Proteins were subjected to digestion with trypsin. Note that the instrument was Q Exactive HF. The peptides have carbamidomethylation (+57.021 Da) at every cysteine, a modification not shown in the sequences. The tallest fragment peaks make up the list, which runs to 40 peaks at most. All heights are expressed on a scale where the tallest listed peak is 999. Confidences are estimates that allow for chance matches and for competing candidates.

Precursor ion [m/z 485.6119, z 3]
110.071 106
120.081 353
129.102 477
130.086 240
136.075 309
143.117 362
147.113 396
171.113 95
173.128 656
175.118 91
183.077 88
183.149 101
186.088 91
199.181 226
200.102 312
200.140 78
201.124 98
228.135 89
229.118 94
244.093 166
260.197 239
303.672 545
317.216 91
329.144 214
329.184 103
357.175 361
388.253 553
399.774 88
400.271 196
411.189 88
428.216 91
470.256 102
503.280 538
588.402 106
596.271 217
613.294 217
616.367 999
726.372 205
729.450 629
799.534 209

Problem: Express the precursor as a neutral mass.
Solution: A neutral mass of 1453.814 Da follows from (m/z − 1.00728) × 3.

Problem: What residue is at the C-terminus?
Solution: Lysine, written K.

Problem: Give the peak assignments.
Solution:
ion	m/z
y1 +K	147.113
y2 +I	260.197
y3 +G	317.216
y4 +A	388.253
y5 +D	503.280
y6 +I	616.367
y7 +L	729.450
b2 +AQ	200.102
b3 +E	329.144
b4 +V	428.216
b6 +AN	613.294
b7 +I	726.372
y1-H2O	129.102
y1-NH3	130.086
b2-NH3	183.077
b4-NH3	411.189
b6-NH3	596.271
internal VA-CO	143.117
internal VA	171.113
internal AN	186.088
internal NI-CO	200.140
internal EV-CO	201.124
internal NI	228.135
internal EV	229.118
internal DAG	244.093
internal QEV	357.175

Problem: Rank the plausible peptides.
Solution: AQEVANILIDAGIK
Assignment confidence: confident

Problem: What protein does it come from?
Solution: Redox-sensing transcriptional repressor Rex (rex, Q8DU91), residues 161 to 174.

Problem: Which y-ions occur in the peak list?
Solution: y1, y2, y3, y4, y5, y6 and y7.